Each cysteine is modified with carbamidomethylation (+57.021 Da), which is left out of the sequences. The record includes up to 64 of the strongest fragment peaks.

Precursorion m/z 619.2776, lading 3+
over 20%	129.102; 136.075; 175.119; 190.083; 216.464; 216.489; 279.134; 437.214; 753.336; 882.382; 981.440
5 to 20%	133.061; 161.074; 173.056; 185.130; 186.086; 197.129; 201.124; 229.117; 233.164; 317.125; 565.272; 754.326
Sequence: GMETELDVVEGMQFDR, probability 90%
Mods: none; Calculated mass: 1854.8128 Da; Precursor error: -1.0 ppm; Share of listed intensity explained: 54%; Bonds covered: 6 of 15; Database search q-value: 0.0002; Source protein: Chaperonin GroEL (groEL, Q8CWW6); Taxon: Streptococcus mutans; Measured neutral mass: 1854.811 Da
Identified fragments:
- y1 +R, 175.119
- y3 +FD, 437.214
- y4 +Q, 565.272
- y6 +GM, 753.336
- y7 +E, 882.382
- y8 +V, 981.440
- a2, 161.074
- int LD-CO, 201.124
- int LD, 229.117
- int GMQ, 317.125

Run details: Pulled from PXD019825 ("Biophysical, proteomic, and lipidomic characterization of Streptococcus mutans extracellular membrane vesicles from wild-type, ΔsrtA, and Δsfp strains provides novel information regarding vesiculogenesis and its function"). organism=Streptococcus mutans serotype C. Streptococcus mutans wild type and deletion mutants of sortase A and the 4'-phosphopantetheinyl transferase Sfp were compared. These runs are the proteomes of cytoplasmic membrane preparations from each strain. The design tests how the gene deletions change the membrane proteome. Recorded for this sample: material: cytoplasmic membrane; medium: Terleckyj defined medium; genotype: sfp deletion. The protease used was trypsin. Instrument | Q Exactive HF.